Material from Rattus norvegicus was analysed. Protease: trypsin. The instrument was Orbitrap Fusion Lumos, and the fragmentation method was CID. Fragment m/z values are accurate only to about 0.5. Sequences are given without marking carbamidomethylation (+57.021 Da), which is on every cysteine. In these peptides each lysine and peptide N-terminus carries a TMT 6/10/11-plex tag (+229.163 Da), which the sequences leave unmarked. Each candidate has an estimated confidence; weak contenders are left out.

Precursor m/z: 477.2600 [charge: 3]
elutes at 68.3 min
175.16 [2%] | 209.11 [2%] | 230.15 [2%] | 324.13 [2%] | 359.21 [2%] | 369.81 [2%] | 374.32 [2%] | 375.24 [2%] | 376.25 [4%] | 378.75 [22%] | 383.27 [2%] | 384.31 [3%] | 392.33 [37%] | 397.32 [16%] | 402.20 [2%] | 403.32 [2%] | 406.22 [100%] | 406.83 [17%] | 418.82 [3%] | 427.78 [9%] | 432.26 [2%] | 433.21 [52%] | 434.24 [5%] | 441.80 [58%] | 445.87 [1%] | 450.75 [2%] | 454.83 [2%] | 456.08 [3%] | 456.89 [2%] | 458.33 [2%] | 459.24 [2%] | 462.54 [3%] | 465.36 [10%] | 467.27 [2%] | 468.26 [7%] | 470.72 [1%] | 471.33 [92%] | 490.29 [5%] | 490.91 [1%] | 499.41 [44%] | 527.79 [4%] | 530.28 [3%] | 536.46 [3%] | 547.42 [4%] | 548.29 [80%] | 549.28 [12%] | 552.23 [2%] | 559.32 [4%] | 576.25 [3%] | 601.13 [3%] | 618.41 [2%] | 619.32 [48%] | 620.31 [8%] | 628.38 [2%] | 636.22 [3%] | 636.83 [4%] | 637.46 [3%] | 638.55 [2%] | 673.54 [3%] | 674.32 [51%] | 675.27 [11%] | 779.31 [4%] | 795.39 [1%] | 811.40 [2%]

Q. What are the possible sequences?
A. EVTDHADGK (confidence 99%)

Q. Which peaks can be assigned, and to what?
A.
  376.25 y1
  378.75 y5 2+
  397.32 b5-H2O 2+
  406.22 b5 2+
  433.21 y2
  434.24 y2 M+1
  441.80 b6 2+
  458.33 b2
  471.33 precursor-H2O 3+
  499.41 b7 2+
  530.28 y3-H2O
  536.46 y8 2+
  548.29 y3
  549.28 y3 M+1
  559.32 b3
  619.32 y4
  620.31 y4 M+1
  674.32 b4
  675.27 b4 M+1
  811.40 b5